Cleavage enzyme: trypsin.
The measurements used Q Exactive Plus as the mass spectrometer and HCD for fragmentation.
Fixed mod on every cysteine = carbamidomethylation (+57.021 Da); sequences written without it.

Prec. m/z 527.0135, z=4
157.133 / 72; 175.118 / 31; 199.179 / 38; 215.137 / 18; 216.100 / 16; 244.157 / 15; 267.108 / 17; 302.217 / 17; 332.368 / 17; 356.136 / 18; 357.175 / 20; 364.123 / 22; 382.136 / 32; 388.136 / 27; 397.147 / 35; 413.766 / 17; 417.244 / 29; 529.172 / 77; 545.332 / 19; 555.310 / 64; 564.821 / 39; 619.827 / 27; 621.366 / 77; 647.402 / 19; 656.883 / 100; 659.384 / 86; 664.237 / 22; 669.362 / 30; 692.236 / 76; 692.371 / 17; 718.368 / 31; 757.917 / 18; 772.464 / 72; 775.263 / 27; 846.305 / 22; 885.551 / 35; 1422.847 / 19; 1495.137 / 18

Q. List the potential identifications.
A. {"HEDM[+15.9949]YTAINELINKLER": "99%"}

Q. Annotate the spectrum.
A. 175.118: y1, 417.244: y3, 545.332: y4, 659.384: y5, 772.464: y6, 885.551: y7, 564.821: y9++, 621.366: y10++, 656.883: y11++, 267.108: b2, 382.136: b3, 529.172: b4, 692.236: b5, 397.147: b6++, 364.123: b3-H2O, 775.263: b6-H2O, 388.136: b6-H2O++, 846.305: b7-H2O, 664.237: a5, 357.175: int(INE)

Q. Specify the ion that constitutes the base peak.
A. The peak at m/z 656.883 is the ion y11++, which here means the last 11 residues (AINELINKLER), charge 2+.

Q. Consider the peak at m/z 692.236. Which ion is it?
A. m/z 692.236 is assigned as b5, that is, the first 5 residues (HEDMY), charge 1+.

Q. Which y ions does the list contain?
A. y1, y3, y4, y5, y6, y7, y9, y10 and y11.